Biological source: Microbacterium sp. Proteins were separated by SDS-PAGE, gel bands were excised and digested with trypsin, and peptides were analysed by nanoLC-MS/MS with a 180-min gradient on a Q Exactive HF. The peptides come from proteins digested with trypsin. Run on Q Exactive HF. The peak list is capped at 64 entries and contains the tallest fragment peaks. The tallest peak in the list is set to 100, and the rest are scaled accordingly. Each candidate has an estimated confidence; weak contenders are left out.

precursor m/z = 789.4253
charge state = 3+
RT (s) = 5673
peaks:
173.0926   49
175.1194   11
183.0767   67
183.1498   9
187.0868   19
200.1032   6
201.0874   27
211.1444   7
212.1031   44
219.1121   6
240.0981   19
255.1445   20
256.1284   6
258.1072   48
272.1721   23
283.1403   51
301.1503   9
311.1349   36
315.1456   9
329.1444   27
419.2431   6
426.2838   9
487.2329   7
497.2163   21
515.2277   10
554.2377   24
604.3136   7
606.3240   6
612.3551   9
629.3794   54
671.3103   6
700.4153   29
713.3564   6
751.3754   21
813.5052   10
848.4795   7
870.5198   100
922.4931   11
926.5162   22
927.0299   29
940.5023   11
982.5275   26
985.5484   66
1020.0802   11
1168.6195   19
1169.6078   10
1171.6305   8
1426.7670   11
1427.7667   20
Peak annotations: 175.12 y1 +R, 272.17 y2 +P, 419.24 y3 +F, 629.38 y5 +PL, 700.42 y6 +A, 813.51 y7 +L, 870.52 y8 +G, 985.55 y9 +N(+0.98), 1171.63 y11 +SV, 1426.77 y14 +PGT, 848.48 y16++ +LR, 926.52 y18++ +GV, 201.09 b2 +EA, 258.11 b3 +G, 329.14 b4 +A, 515.23 b5 +W, 671.31 b7 +GV, 940.50 b9 +LR, 255.14 y2-NH3, 612.36 y5-NH3, 183.08 b2-H2O, 240.10 b3-H2O, 311.13 b4-H2O, 497.22 b5-H2O, 554.24 b6-H2O, 922.49 b9-H2O, 173.09 a2, 301.15 a4, 487.23 a5, 183.15 int. PL-CO, 200.10 int. AGA, 211.14 int. PL, 256.13 int. PGT, 315.15 int. GAW, 426.28 int. GVLR
Peptide: EAGAWGVLRPGTSVN(+0.98)GLAPLFPR
Match confidence: very strong
Other candidates: none close
Explained intensity: 74%
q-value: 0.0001
From protein: Methionine--tRNA ligase (metG, A0AAJ5V8S7)